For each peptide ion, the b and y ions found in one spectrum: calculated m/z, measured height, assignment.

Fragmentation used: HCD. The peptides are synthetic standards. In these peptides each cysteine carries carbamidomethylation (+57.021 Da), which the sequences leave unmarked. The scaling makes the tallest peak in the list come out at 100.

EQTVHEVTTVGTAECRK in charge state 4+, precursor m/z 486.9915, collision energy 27
147.113/3 y1
232.126/2 y3^2+
258.108/3 b2
332.166/9 y5^2+
362.667/2 b6^2+
374.857/2 y10^3+
382.690/10 y6^2+
411.200/100 y7^2+
412.201/9 b7^2+
460.735/70 y8^2+
462.725/9 b8^2+
463.245/11 y3
496.581/75 y13^3+
511.258/60 y9^2+
529.603/20 y14^3+
561.782/71 y10^2+
562.783/11 b10^2+
563.286/82 y15^3+
592.287/16 y4
600.284/21 b16^3+
605.972/5 y16^3+
611.316/14 y11^2+
663.324/15 y5
675.838/19 y12^2+
744.367/18 y13^2+
764.372/9 y6
821.393/38 y7
823.394/2 b7
920.462/6 y8

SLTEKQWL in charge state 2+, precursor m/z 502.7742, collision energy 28
132.102/28 y1
201.123/58 b2
302.171/8 b3
318.181/14 y2
402.716/13 y6^2+
431.214/2 b4
437.227/5 b7^2+
446.240/10 y3
459.258/1 y7^2+
559.309/5 b5
574.335/26 y4
687.367/29 b6
703.377/19 y5
804.425/100 y6
873.446/16 b7

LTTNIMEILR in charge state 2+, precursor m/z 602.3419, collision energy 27
175.119/10 y1
215.139/27 b2
288.203/10 y2
401.287/10 y3
430.230/13 b4
495.276/12 y8^2+
530.330/27 y4
543.314/10 b5
545.800/4 y9^2+
661.370/100 y5
774.454/37 y6
888.497/40 y7
989.545/79 y8
1090.593/19 y9

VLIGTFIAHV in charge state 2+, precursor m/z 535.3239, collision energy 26
213.160/79 b2
255.145/12 y2
326.182/9 y3
326.244/6 b3
344.195/1 y6^2+
383.265/2 b4
429.248/10 y8^2+
439.266/5 y4
476.784/3 b9^2+
485.790/4 y9^2+
586.335/11 y5
687.382/12 y6
744.404/76 y7
857.488/100 y8
970.572/8 y9

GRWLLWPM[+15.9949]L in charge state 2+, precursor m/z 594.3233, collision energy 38
132.102/4 y1
214.130/16 b2
279.137/36 y2
376.190/97 y3
400.209/10 b3
406.732/3 b6^2+
455.258/5 b7^2+
513.293/32 b4
562.269/2 y4
626.377/100 b5
812.457/97 b6
1056.545/1 b8

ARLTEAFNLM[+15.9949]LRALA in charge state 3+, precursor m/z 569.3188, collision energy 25
203.139/12 y2
321.682/6 b6^2+
395.216/18 b7^2+
402.244/20 y7^2+
430.277/23 y4
452.238/31 b8^2+
459.266/9 y8^2+
508.780/29 b9^2+
532.800/4 y9^2+
543.361/56 y5
571.320/19 b5
582.298/10 b10^2+
642.357/74 b6
690.397/67 y6
716.890/19 b12^2+
752.409/100 b13^2+
789.425/45 b7
803.481/36 y7
808.951/52 b14^2+
903.468/58 b8
917.524/25 y8
1016.552/11 b9

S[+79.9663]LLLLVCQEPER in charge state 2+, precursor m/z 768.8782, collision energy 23
175.119/5 y1
281.090/8 b2
394.174/91 b3
401.214/36 y3
507.258/40 b4
515.753/2 y8^2+
530.257/16 y4
572.295/15 y9^2+
620.342/25 b5
628.837/23 y10^2+
658.315/14 y5
719.410/16 b6
818.346/98 y6
917.415/96 y7
1030.499/100 y8
1136.542/7 b9
1143.583/64 y9